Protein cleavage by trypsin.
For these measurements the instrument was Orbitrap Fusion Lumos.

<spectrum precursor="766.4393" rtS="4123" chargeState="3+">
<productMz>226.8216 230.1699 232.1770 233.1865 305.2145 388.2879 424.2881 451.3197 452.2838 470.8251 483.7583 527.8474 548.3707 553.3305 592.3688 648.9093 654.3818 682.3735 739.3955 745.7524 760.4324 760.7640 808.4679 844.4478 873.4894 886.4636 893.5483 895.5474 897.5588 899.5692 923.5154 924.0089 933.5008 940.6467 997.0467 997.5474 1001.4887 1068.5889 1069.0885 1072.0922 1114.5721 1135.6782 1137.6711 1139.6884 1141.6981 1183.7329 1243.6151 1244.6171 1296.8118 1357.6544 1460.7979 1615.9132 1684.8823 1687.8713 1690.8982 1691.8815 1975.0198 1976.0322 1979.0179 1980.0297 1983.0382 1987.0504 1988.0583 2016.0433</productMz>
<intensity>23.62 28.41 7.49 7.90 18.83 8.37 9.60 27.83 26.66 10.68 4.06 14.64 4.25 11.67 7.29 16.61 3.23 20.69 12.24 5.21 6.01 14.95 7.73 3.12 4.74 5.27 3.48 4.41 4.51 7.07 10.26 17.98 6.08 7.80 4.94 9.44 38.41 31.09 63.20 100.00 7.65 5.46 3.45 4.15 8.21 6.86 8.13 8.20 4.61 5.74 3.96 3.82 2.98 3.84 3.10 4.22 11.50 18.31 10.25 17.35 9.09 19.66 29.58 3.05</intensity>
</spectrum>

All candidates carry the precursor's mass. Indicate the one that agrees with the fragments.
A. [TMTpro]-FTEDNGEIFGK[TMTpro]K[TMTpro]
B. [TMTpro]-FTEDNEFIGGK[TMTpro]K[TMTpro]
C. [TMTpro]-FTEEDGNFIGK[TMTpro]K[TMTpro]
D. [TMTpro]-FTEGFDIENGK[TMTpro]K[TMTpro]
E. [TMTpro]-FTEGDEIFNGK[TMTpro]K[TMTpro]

Answer: D

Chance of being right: 99%
Explained peaks: y1 at 451.3197, y3 at 940.6467, y3(2+) at 470.8251, y4(2+) at 527.8474, y5 at 1183.7329, y5(2+) at 592.3688, y6 at 1296.8118, y6(2+) at 648.9093, y9(2+) at 808.4679, y11(2+) at 923.5154, b1 at 452.2838, b2 at 553.3305, b3 at 682.3735, b4 at 739.3955, b5 at 886.4636, b6 at 1001.4887, b7 at 1114.5721, b8 at 1243.6151, b9 at 1357.6544, a1 at 424.2881, a3 at 654.3818, precursor-18(3+) at 760.4324, precursor-17(3+) at 760.7640, whole tag at 305.2145, y11(2+) iso1 at 924.0089, b8 iso1 at 1244.6171